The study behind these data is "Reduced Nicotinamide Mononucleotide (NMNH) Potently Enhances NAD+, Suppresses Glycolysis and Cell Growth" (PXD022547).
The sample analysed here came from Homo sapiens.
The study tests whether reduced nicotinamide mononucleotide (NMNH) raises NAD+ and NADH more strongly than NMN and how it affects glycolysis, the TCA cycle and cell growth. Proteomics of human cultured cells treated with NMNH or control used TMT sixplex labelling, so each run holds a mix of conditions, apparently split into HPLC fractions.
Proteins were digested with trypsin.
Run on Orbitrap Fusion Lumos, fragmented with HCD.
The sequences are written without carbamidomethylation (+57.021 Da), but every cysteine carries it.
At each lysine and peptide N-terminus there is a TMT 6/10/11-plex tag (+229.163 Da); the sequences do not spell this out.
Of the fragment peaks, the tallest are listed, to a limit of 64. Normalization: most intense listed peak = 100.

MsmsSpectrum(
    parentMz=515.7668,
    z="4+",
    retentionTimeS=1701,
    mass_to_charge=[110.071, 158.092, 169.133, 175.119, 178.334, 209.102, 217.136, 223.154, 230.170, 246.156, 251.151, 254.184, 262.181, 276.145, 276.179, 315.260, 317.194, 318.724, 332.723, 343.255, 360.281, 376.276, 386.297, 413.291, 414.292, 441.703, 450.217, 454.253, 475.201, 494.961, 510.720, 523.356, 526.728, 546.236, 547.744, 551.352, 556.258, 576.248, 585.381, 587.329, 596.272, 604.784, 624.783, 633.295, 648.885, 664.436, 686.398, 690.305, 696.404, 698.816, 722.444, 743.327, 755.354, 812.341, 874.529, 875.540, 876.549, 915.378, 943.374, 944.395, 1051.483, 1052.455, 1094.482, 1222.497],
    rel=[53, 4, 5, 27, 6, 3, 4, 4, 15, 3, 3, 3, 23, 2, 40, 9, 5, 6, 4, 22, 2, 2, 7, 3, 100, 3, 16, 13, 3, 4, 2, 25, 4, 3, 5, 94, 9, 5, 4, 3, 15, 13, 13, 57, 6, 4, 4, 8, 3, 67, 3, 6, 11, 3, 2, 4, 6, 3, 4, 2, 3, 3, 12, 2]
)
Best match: IAHIMGPPDRCEHAAR [high]
Precursor error: -1.3 ppm
Matched intensity: 83%
Bond coverage: 13 of 15
Protein: Far upstream element-binding protein 2 (KHSRP, Q92945)
Location: 369-384
Stretches of unproven order: P8-D9, C11-E12
Peak annotations:
110.071 → H immonium
158.092 → y1-NH3
175.119 → y1
209.102 → int AH
223.154 → int HI-CO
230.170 → tag ion
246.156 → y2
251.151 → int HI
276.179 → b3^2+
315.260 → a1
317.194 → y3
332.723 → b4^2+
343.255 → b1
386.297 → a2
414.292 → b2
441.703 → y7-NH3^2+
450.217 → y7^2+
454.253 → y4
523.356 → a3
547.744 → y9-NH3^2+
551.352 → b3
556.258 → y9^2+
596.272 → y10-NH3^2+
604.784 → y10^2+
624.783 → y11-NH3^2+
633.295 → y11^2+
664.436 → b4
690.305 → y12-NH3^2+
698.816 → y12^2+
743.327 → y6
755.354 → y13^2+
1094.482 → y9-NH3